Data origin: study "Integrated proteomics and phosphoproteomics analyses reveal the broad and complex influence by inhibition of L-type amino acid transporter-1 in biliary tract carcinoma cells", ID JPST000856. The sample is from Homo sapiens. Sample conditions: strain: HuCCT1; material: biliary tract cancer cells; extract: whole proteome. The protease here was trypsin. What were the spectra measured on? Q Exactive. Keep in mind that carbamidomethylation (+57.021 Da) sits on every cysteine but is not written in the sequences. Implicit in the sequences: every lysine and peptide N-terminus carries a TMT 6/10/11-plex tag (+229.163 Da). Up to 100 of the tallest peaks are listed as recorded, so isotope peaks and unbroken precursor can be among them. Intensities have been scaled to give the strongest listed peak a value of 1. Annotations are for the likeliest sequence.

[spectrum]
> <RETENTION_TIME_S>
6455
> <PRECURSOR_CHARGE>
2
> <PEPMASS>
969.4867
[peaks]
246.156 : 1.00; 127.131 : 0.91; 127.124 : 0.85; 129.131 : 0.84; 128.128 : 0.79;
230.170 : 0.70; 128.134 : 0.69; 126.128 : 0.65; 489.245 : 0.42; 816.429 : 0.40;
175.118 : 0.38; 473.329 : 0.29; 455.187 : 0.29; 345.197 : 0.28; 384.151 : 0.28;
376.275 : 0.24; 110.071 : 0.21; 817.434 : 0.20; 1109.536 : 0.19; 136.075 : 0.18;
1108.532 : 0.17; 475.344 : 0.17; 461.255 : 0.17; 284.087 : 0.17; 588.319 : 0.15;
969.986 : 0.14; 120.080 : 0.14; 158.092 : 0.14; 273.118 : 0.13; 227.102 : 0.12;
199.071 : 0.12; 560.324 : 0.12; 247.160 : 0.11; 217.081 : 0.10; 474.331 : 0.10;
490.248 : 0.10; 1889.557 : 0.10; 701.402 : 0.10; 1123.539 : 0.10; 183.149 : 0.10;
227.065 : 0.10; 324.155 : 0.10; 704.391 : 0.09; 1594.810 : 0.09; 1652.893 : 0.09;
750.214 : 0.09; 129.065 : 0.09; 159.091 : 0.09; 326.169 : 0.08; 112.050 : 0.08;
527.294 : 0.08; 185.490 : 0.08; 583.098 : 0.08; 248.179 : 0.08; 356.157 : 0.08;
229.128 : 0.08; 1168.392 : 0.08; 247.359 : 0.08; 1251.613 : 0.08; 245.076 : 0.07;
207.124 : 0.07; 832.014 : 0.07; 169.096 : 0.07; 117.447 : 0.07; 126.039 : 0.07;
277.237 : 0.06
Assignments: 175.118: y_1 +R, 246.156: y_2 +A, 345.197: b_1 +D, 489.245: b_3 +GS, 588.319: b_4 +V, 701.402: b_5 +I, 816.429: b_6 +D, 1108.532: b_8 +YE, 158.092: y_1-NH3, 229.128: y_2-NH3, 461.255: a_3, 560.324: a_4, 136.075: Y immonium, 230.170: cleaved tag, 126.128: tag reporter, 127.124: tag reporter, 127.131: tag reporter, 128.128: tag reporter, 128.134: tag reporter, 129.131: tag reporter, 247.160: y_2 isotope, 490.248: b_3 isotope, 817.434: b_6 isotope, 1109.536: b_8 isotope
Best hit: DGSVIDYELIDQDAR - 99%
PTMs: only the fixed ones
Formula: C80[13C]4H133N20[15N]O31
Theoretical neutral mass: 1936.9581 Da
Precursor mass error: +0.4 ppm
Explained intensity: 67%
Taxon: Homo sapiens
Neutral mass: 1936.959 Da
Residues the ladder does not order: G2-S3, Y7-E8, L9-D13